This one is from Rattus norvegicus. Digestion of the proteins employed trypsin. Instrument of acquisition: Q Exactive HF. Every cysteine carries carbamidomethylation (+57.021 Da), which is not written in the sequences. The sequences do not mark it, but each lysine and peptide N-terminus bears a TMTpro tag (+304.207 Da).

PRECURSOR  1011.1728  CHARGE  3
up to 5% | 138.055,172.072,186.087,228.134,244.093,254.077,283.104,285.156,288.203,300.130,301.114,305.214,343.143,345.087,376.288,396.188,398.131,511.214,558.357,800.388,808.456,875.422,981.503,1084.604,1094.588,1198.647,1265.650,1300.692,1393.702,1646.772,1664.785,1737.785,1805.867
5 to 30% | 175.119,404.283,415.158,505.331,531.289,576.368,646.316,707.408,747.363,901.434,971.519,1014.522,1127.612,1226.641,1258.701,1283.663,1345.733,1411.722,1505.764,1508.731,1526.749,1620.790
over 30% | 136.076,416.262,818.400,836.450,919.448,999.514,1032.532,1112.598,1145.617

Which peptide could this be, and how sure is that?
VTAMEYLNGQDCSLLLTATDDGAIR
Confidence: 0.99

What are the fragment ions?
136.076: imm(Y), 172.072: NG internal, 175.119: y1, 186.087: GQ internal, 228.134: LN internal, 244.093: QD internal, 285.156: LNG internal, 288.203: y2, 300.130: NGQ internal, 301.114: GQD internal, 305.214: intact tag, 376.288: a1, 404.283: b1, 415.158: NGQD internal, 416.262: y4, 505.331: b2, 531.289: y5, 558.357: b3-H2O, 576.368: b3, 646.316: y6, 707.408: b4, 747.363: y7, 800.388: y8-H2O, 808.456: a5, 818.400: y8, 836.450: b5, 901.434: y9-H2O, 919.448: y9, 971.519: a6, 981.503: b6-H2O, 999.514: b6, 1014.522: y10-H2O, 1032.532: y10, 1084.604: a7, 1094.588: b7-H2O, 1112.598: b7, 1127.612: y11-H2O, 1145.617: y11, 1198.647: a8, 1226.641: b8, 1258.701: y12, 1265.650: b9-H2O, 1283.663: b9, 1345.733: y13, 1393.702: b10-H2O, 1411.722: b10, 1505.764: y14, 1508.731: b11-H2O, 1526.749: b11, 1620.790: y15, 1805.867: y17

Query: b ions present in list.
b1, b2, b3, b4, b5, b6, b7, b8, b9, b10 and b11.

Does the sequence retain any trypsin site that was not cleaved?
None were missed.

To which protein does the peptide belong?
Regulatory associated protein of MTOR, complex 1 (Rptor, D3ZDU2), residues 1088 to 1112.